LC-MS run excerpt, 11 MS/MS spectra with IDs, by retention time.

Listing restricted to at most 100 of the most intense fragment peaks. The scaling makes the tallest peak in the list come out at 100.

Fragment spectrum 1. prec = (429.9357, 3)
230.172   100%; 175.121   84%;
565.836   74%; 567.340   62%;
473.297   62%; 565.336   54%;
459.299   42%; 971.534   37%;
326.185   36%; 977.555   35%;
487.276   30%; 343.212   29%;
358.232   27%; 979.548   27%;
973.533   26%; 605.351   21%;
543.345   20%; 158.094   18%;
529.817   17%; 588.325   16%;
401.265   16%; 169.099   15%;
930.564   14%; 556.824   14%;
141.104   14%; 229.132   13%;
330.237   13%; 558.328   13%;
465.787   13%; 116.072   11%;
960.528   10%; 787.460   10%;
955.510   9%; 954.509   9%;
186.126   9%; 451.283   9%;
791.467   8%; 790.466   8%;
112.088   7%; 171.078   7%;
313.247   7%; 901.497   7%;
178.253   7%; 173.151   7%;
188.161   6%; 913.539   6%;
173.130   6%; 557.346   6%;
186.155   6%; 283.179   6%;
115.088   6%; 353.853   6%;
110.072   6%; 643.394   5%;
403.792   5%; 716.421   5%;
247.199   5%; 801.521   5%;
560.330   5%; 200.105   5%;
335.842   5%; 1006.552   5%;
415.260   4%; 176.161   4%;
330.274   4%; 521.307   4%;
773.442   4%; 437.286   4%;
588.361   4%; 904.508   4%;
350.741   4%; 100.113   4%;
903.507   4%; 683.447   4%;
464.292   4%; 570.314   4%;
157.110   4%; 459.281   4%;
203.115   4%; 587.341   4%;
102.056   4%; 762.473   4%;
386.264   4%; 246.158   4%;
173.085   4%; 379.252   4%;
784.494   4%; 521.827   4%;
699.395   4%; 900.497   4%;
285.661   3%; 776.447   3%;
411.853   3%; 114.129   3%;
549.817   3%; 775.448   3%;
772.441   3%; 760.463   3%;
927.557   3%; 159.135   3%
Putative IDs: {"(tmt)-QETK(tmt)PAR": "confident"}
Monoisotopic mass: 1286.7712 Da | Bonds covered: 6 of 6 | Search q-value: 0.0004 | Precursor neutral mass: 1286.785 Da | Order not fixed by the main ion series: none
Peak assignments:
175.12 y1
246.16 y2
343.21 y3
350.74 y4^2+
801.52 y5
401.27 y5^2+
930.56 y6
465.79 y6^2+
358.23 b1
487.28 b2
588.33 b3
473.30 b4^2+
521.83 b5^2+
557.35 b6^2+
157.11 y1-H2O
158.09 y1-NH3
229.13 y2-NH3
326.19 y3-NH3
683.45 y4-NH3
784.49 y5-NH3
913.54 y6-NH3
570.31 b3-H2O
464.29 b4-H2O^2+
330.24 a1
459.28 a2
560.33 a3
588.36 int. ETK(tmt)
102.06 immonium E
112.09 immonium R-NH3
230.17 intact tag

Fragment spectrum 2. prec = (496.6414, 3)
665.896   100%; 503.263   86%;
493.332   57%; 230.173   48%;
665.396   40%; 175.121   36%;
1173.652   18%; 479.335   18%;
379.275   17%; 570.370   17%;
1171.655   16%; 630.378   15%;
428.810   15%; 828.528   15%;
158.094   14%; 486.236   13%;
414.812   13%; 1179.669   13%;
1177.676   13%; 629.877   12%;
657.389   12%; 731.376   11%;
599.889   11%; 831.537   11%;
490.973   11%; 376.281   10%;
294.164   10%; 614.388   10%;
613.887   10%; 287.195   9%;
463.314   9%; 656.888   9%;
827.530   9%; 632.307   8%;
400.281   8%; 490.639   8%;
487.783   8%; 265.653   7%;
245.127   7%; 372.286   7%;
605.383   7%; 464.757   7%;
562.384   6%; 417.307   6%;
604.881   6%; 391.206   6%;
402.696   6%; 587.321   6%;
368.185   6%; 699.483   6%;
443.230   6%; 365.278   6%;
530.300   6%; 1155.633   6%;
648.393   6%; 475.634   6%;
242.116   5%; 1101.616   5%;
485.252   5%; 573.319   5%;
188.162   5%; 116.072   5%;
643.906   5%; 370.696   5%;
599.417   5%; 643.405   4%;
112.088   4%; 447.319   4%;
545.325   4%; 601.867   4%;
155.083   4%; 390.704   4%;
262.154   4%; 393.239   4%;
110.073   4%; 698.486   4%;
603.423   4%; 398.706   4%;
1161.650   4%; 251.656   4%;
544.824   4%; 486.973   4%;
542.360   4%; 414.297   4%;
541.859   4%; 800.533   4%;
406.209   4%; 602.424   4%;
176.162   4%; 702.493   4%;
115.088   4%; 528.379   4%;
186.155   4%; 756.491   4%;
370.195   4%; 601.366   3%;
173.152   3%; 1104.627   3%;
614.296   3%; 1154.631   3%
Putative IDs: {"(tmt)-GLK(tmt)VEPGSSR": "confident"}
Monoisotopic mass: 1486.8873 Da | Bonds covered: 9 of 9 | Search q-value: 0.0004 | Precursor neutral mass: 1486.902 Da | Order not fixed by the main ion series: none
Peak assignments:
175.12 y1
262.15 y2
406.21 y4
503.26 y5
632.31 y6
731.38 y7
544.82 y8^2+
601.37 y9^2+
287.20 b1
400.28 b2
379.28 b3^2+
428.81 b4^2+
493.33 b5^2+
541.86 b6^2+
570.37 b7^2+
613.89 b8^2+
158.09 y1-NH3
245.13 y2-NH3
485.25 y5-H2O
486.24 y5-NH3
614.30 y6-H2O
604.88 b8-H2O^2+
648.39 b9-H2O^2+
372.29 a2
490.64 parent-H2O^3+
242.12 int. PGS
112.09 immonium R-NH3
230.17 intact tag
490.97 parent-H2O^3+ isotope
542.36 b6^2+ isotope
545.33 y8^2+ isotope
601.87 y9^2+ isotope
605.38 b8-H2O^2+ isotope
614.39 b8^2+ isotope

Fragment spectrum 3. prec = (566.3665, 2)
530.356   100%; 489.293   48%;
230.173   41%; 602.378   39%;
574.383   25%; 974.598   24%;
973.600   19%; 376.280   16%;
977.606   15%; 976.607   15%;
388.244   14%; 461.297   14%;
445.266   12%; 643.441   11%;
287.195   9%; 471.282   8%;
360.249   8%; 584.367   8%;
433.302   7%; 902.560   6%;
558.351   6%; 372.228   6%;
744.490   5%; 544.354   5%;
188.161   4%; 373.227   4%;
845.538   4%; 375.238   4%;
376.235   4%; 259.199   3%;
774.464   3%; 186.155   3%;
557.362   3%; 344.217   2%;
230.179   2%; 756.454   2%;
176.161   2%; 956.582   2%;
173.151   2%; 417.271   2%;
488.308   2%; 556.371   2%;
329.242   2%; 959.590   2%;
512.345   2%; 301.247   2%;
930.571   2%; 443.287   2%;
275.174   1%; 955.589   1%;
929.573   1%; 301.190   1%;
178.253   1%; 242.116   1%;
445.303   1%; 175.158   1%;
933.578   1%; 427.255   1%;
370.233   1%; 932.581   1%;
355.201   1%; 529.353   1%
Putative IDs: {"(tmt)-GTTLPGK(tmt)": "confident"}
Monoisotopic mass: 1130.7065 Da | Bonds covered: 6 of 6 | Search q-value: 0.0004 | Precursor neutral mass: 1130.718 Da | Order not fixed by the main ion series: none
Peak assignments:
376.28 y1
433.30 y2
530.36 y3
643.44 y4
744.49 y5
845.54 y6
287.20 b1
388.24 b2
489.29 b3
602.38 b4
756.45 b6
512.35 y3-H2O
370.23 b2-H2O
471.28 b3-H2O
584.37 b4-H2O
259.20 a1
360.25 a2
461.30 a3
574.38 a4
557.36 parent-H2O^2+
230.17 intact tag

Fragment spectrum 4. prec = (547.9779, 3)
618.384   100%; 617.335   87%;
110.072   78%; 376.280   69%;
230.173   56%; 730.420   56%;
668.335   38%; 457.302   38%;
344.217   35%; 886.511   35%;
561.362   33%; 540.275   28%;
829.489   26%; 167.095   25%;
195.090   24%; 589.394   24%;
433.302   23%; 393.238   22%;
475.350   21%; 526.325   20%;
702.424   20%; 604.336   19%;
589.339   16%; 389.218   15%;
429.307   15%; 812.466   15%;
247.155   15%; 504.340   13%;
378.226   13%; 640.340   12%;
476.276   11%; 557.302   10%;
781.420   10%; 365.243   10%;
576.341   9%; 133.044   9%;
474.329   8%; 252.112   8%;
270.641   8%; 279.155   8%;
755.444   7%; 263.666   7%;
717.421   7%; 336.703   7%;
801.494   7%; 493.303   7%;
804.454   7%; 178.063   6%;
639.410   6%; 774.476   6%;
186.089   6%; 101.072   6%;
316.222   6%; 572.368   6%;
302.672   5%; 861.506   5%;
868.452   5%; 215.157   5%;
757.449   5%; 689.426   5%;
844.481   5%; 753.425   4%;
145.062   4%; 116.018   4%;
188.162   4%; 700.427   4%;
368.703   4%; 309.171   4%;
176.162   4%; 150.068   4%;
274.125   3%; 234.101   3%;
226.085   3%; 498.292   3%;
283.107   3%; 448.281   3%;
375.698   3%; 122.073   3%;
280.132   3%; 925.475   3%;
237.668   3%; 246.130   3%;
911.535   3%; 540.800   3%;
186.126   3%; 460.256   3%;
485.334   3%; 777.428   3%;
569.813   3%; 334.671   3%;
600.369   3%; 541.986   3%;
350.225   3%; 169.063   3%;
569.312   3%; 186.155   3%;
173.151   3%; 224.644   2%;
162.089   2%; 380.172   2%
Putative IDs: {"(tmt)-YM(ox)QLSGQNVK(tmt)": "confident"}
Monoisotopic mass: 1640.8962 Da | Bonds covered: 9 of 9 | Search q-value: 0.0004 | Precursor neutral mass: 1640.912 Da | Order not fixed by the main ion series: none
Peak assignments:
376.28 y1
475.35 y2
589.39 y3
774.48 y5
861.51 y6
393.24 b1
540.28 b2
668.34 b3
781.42 b4
868.45 b5
925.48 b6
572.37 y3-NH3
700.43 y4-NH3
757.45 y5-NH3
844.48 y6-NH3
476.28 b2-CH4SO
604.34 b3-CH4SO
717.42 b4-CH4SO
804.45 b5-CH4SO
365.24 a1
640.34 a3
753.43 a4
101.07 immonium Q
230.17 intact tag
Likely also present: (tmt)-NIC(cam)LVGHGGAGK(tmt) [z=3] - y2 433.30, b2 457.30, y3 504.34, y4 561.36, b3 617.34, y5 618.38, b4 730.42, y6 755.44, y7 812.47, b5 829.49, b6 886.51, y8 911.54

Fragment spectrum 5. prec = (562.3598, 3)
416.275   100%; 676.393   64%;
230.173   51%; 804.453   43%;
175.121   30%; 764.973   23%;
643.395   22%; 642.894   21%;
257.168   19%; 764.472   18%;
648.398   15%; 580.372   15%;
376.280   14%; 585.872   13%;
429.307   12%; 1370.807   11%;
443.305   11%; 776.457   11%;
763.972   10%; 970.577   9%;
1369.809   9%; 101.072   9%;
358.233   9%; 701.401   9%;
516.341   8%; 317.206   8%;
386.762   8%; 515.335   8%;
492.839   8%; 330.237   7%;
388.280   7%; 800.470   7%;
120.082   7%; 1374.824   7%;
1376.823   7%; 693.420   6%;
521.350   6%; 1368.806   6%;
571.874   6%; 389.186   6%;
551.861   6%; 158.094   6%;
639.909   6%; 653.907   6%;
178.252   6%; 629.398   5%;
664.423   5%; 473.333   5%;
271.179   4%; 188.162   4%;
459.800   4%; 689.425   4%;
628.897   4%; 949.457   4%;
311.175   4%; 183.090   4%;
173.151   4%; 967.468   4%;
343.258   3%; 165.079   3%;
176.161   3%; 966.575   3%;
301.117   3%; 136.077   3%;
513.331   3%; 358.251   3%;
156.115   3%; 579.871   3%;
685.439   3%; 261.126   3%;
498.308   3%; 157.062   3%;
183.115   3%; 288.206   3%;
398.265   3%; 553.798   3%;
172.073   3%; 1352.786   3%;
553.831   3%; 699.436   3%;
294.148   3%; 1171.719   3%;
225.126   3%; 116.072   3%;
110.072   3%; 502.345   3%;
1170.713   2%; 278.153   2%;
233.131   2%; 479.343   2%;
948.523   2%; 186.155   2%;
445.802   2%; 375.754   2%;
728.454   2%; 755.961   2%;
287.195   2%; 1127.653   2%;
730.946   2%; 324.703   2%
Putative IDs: {"(tmt)-QK(tmt)GIVGENLLR": "confident"}
Monoisotopic mass: 1684.0401 Da | Bonds covered: 10 of 10 | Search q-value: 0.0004 | Precursor neutral mass: 1684.058 Da | Order not fixed by the main ion series: none
Peak assignments:
175.12 y1
288.21 y2
515.34 y4
701.40 y6
800.47 y7
970.58 y9
664.42 y10^2+
358.23 b1
358.25 b2^2+
386.76 b3^2+
443.31 b4^2+
492.84 b5^2+
521.35 b6^2+
585.87 b7^2+
642.89 b8^2+
699.44 b9^2+
158.09 y1-NH3
271.18 y2-NH3
498.31 y4-NH3
330.24 a1
301.12 int. GEN
101.07 immonium Q
230.17 intact tag
643.40 b8^2+ isotope

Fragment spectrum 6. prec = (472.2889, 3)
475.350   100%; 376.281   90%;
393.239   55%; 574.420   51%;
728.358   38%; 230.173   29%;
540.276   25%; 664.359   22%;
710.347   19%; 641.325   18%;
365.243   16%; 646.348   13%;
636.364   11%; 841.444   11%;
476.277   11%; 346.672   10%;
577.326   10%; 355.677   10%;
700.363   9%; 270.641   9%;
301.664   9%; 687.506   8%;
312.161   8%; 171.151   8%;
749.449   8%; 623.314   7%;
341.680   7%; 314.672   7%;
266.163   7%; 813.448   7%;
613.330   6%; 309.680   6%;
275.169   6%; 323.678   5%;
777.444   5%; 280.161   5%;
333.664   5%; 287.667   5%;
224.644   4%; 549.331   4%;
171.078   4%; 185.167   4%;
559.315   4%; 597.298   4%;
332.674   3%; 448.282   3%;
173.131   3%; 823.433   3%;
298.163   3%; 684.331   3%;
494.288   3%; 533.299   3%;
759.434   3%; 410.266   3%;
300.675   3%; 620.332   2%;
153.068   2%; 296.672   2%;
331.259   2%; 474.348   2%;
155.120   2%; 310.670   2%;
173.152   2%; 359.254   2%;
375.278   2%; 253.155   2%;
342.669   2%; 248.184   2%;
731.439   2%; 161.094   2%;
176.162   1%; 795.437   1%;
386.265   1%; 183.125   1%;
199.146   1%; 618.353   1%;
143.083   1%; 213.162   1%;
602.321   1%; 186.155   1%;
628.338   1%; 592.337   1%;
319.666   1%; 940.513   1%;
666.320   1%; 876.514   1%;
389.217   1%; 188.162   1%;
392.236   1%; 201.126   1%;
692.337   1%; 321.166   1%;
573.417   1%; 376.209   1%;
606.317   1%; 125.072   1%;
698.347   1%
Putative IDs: {"(tmt)-YM(ox)TSIVVK(tmt)": "confident"}
Monoisotopic mass: 1413.8307 Da | Bonds covered: 7 of 7 | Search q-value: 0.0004 | Precursor neutral mass: 1413.845 Da | Order not fixed by the main ion series: none
Peak assignments:
376.28 y1
475.35 y2
574.42 y3
687.51 y4
393.24 b1
540.28 b2
641.33 b3
728.36 b4
841.44 b5
940.51 b6
359.25 y1-NH3
476.28 b2-CH4SO
577.33 b3-CH4SO
623.31 b3-H2O
664.36 b4-CH4SO
710.35 b4-H2O
777.44 b5-CH4SO
823.43 b5-H2O
876.51 b6-CH4SO
365.24 a1
613.33 a3
700.36 a4
813.45 a5
171.15 int. VV-CO
173.13 int. SI-CO
185.17 int. IV-CO
199.15 int. VV
201.13 int. SI
213.16 int. IV
230.17 intact tag

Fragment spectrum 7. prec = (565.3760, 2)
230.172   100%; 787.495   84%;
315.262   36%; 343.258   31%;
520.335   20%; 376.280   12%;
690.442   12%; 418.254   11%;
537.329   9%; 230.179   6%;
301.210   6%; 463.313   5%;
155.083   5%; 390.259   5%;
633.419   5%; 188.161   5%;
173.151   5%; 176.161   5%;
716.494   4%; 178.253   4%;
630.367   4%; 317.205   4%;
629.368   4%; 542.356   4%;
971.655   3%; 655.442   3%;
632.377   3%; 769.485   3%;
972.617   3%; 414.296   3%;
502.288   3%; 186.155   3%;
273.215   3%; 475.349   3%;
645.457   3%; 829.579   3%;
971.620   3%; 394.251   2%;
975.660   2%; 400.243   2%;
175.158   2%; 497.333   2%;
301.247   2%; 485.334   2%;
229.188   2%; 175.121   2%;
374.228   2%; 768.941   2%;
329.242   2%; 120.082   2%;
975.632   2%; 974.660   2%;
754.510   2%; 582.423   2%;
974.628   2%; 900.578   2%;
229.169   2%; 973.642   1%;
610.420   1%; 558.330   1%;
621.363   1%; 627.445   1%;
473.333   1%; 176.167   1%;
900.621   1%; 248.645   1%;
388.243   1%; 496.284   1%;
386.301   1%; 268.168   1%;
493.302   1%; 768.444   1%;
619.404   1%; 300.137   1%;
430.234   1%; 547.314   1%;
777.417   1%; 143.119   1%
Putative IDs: {"(tmt)-IPGIGSK(tmt)": "confident"}
Monoisotopic mass: 1128.7272 Da | Bonds covered: 6 of 6 | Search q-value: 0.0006 | Precursor neutral mass: 1128.737 Da | Order not fixed by the main ion series: none
Peak assignments:
376.28 y1
463.31 y2
520.34 y3
633.42 y4
690.44 y5
787.50 y6
394.25 y6^2+
343.26 b1
497.33 b3
610.42 b4
769.49 y6-H2O
315.26 a1
582.42 a4
155.08 int. PG
268.17 int. PGI
230.17 intact tag

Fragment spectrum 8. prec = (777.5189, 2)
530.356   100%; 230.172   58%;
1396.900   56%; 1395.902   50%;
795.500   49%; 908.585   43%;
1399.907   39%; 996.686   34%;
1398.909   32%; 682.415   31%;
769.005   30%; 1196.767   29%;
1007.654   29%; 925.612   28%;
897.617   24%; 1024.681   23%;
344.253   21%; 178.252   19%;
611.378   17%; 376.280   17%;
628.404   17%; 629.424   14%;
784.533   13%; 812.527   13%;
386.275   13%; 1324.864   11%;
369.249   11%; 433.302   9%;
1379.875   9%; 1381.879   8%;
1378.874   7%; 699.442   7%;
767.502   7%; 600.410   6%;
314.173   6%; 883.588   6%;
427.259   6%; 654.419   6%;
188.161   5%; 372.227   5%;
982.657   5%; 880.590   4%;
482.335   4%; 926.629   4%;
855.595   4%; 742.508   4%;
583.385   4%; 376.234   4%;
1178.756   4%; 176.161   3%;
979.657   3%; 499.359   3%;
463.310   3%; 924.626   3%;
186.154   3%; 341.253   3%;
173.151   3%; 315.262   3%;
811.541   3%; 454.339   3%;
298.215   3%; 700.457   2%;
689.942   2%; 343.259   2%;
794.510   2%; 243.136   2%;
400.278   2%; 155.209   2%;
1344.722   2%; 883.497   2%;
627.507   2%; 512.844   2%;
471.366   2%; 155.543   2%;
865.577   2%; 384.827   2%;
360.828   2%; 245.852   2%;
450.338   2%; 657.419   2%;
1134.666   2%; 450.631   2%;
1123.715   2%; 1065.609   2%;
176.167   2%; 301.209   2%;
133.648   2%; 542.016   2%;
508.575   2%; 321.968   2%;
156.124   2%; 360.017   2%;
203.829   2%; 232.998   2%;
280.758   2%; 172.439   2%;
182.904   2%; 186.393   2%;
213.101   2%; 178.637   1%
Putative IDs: {"(tmt)-RLEALLVPGK(tmt)": "confident"}
Monoisotopic mass: 1553.0070 Da | Bonds covered: 9 of 9 | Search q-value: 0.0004 | Precursor neutral mass: 1553.023 Da | Order not fixed by the main ion series: none
Peak assignments:
376.28 y1
433.30 y2
530.36 y3
629.42 y4
742.51 y5
855.60 y6
926.63 y7
386.28 b1
499.36 b2
628.40 b3
699.44 b4
812.53 b5
925.61 b6
463.31 b6^2+
1024.68 b7
512.84 b7^2+
1178.76 b9
482.34 b2-NH3
611.38 b3-NH3
682.42 b4-NH3
794.51 b5-H2O
795.50 b5-NH3
908.59 b6-NH3
1007.65 b7-NH3
471.37 a2
600.41 a3
784.53 a5
897.62 a6
996.69 a7
769.01 parent-NH3^2+
243.14 int. LE
298.22 int. ALL
314.17 int. LEA
427.26 int. LEAL
230.17 intact tag

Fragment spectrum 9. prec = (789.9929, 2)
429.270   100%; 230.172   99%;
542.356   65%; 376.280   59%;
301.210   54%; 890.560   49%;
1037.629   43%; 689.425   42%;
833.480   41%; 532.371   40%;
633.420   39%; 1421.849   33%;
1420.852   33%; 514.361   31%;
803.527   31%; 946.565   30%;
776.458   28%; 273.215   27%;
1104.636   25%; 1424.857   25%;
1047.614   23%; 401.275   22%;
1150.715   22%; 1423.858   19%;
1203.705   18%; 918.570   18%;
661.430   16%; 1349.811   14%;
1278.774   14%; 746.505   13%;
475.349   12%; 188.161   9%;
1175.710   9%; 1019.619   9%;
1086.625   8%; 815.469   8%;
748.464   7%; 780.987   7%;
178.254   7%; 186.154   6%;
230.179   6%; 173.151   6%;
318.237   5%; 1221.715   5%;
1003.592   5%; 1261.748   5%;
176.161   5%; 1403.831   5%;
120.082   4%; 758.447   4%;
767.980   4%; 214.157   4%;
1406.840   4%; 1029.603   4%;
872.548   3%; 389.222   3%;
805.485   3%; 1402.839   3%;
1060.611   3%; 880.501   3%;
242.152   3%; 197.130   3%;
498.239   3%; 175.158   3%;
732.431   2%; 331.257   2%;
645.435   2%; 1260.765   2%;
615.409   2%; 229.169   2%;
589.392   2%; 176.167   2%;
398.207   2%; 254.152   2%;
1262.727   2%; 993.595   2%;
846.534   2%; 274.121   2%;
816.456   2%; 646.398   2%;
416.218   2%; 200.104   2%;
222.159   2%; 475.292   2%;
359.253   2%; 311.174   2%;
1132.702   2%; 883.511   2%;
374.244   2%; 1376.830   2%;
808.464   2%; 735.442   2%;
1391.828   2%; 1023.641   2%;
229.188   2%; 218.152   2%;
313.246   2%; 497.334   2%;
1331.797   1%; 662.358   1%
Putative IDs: {"(tmt)-AQLFSGLTGVK(tmt)": "confident"}
Monoisotopic mass: 1577.9547 Da | Bonds covered: 10 of 10 | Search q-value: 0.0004 | Precursor neutral mass: 1577.971 Da | Order not fixed by the main ion series: none
Peak assignments:
376.28 y1
475.35 y2
532.37 y3
633.42 y4
746.51 y5
803.53 y6
890.56 y7
1037.63 y8
1150.72 y9
1278.77 y10
301.21 b1
429.27 b2
542.36 b3
689.43 b4
776.46 b5
833.48 b6
946.57 b7
1047.61 b8
1104.64 b9
1203.71 b10
359.25 y1-NH3
615.41 y4-H2O
872.55 y7-H2O
1019.62 y8-H2O
1132.70 y9-H2O
1260.77 y10-H2O
1261.75 y10-NH3
758.45 b5-H2O
815.47 b6-H2O
816.46 b6-NH3
1029.60 b8-H2O
1086.63 b9-H2O
273.22 a1
401.28 a2
514.36 a3
661.43 a4
748.46 a5
805.49 a6
918.57 a7
1175.71 a10
780.99 parent-H2O^2+
214.16 int. QL-CO
242.15 int. QL
389.22 int. QLF
120.08 immonium F
230.17 intact tag

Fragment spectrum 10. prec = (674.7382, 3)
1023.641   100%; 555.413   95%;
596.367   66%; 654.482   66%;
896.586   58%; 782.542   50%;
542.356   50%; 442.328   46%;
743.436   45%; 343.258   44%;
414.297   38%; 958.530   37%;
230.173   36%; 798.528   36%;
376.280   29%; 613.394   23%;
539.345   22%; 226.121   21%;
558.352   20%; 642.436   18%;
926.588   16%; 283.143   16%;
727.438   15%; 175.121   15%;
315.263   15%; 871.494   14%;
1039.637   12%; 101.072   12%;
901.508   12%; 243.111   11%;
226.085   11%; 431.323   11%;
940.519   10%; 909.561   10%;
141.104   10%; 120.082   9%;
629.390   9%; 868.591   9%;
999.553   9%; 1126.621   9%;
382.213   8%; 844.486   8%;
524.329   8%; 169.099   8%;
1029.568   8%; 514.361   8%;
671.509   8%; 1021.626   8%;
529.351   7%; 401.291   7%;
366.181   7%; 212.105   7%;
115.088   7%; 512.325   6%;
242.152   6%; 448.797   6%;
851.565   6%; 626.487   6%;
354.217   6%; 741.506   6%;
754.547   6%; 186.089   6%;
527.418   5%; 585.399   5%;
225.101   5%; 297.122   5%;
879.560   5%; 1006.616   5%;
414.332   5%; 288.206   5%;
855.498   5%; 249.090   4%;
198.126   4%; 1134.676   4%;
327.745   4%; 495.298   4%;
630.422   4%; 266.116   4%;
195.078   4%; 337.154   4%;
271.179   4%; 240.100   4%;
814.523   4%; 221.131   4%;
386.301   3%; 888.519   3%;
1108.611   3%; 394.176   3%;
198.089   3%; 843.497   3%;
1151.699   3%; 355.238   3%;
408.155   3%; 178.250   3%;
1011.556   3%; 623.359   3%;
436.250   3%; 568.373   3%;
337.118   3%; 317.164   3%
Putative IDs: {"(tmt)-LVLVQNPAGGTFGYK(tmt)": "confident"}
Monoisotopic mass: 2021.1715 Da | Bonds covered: 14 of 14 | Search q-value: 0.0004 | Precursor neutral mass: 2021.193 Da | Order not fixed by the main ion series: none
Peak assignments:
376.28 y1
539.35 y2
596.37 y3
743.44 y4
844.49 y5
901.51 y6
958.53 y7
1029.57 y8
1126.62 y9
343.26 b1
442.33 b2
555.41 b3
654.48 b4
782.54 b5
896.59 b6
940.52 y7-H2O
1011.56 y8-H2O
1108.61 y9-H2O
879.56 b6-NH3
315.26 a1
414.33 a2
527.42 a3
626.49 a4
754.55 a5
868.59 a6
141.10 int. PA-CO
169.10 int. PA
186.09 int. AGG
212.11 int. NP
226.12 int. PAG
243.11 int. QN
283.14 int. NPA
101.07 immonium Q
120.08 immonium F
230.17 intact tag

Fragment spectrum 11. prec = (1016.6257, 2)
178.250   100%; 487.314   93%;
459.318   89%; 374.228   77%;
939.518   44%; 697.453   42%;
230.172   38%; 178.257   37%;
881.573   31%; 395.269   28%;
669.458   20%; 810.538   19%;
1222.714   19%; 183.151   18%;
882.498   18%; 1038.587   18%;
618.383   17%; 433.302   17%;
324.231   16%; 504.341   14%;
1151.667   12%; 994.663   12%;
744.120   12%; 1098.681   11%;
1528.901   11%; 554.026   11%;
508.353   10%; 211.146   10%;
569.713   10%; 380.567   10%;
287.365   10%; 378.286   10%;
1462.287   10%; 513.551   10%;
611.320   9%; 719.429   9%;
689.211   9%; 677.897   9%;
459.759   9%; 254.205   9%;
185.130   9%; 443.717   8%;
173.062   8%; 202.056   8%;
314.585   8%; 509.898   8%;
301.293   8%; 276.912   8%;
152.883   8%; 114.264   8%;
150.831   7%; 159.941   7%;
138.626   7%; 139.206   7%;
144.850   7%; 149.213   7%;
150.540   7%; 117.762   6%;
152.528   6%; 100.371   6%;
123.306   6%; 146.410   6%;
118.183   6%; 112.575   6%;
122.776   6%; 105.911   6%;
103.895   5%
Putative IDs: {"(tmt)-SGIPLIALVGYTNAGK(tmt)": "confident"}
Monoisotopic mass: 2031.2134 Da | Bonds covered: 12 of 15 | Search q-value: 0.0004 | Precursor neutral mass: 2031.237 Da | Order not fixed by the main ion series: S1-G2, P4-L5, G15-K16
Peak assignments:
433.30 y2
504.34 y3
618.38 y4
719.43 y5
882.50 y6
939.52 y7
1038.59 y8
1151.67 y9
1222.71 y10
374.23 b2
487.31 b3
697.45 b5
810.54 b6
881.57 b7
994.66 b8
1528.90 b13
459.32 a3
669.46 a5
183.15 int. IP-CO
185.13 int. IA
211.15 int. IP
324.23 int. IPL
395.27 int. PLIA
508.35 int. PLIAL
230.17 intact tag

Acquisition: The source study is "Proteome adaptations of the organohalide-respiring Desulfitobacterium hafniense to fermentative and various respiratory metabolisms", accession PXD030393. Derived from Desulfitobacterium hafniense DCB-2. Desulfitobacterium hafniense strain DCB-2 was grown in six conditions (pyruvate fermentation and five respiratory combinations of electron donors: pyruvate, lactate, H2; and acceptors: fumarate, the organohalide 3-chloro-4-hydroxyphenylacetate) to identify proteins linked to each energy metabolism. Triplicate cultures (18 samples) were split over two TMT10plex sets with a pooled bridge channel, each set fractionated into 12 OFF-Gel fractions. Sample conditions: strain: DCB-2; material: cells; extract: OFF-Gel peptide fraction; fraction: 12. Enzymatic digestion was performed using trypsin. The measurements used Orbitrap Fusion Lumos as the mass spectrometer and HCD for fragmentation.